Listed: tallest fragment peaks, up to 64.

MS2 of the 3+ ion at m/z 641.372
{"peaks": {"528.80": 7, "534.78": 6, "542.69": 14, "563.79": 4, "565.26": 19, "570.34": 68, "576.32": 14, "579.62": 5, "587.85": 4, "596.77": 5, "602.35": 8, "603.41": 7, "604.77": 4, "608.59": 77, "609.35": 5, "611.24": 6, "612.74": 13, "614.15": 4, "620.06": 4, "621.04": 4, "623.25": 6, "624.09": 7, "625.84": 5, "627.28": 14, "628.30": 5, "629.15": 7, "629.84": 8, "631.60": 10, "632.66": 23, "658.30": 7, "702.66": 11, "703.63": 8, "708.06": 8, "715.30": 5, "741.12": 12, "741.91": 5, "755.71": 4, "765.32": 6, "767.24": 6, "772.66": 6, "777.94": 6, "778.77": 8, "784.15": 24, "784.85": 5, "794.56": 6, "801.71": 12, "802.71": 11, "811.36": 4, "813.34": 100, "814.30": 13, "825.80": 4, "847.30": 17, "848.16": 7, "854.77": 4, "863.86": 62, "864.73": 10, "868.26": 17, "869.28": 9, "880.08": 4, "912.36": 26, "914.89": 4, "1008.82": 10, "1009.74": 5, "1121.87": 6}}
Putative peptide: VPTPNVSVVDLVVNVDKK, 0.99
Mods: none; Theoretical neutral mass: 1921.0884 Da; Share of listed intensity explained: 45%; Order taken from the database: P4-V6, S7-V8, V9-D10, V13-K18
Peak labels: y15^3 at 542.69; y10^2 at 565.26; y16^3 at 576.32; b6 at 608.59; y6 at 702.66; b8 at 794.56; y7 at 801.71; y15^2 at 813.34; y16^2 at 863.86; y17^2 at 912.36; y8 at 914.89; b10 at 1008.82; b10 M+1 at 1009.74; b11 at 1121.87

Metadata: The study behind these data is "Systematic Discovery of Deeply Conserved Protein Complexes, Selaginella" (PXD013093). The sample comes from Selaginella moellendorffii. Enzymatic digestion was performed using trypsin. Acquisition instrument: Orbitrap Fusion Lumos. Fragments were measured at unit resolution, so match them within 0.5 m/z.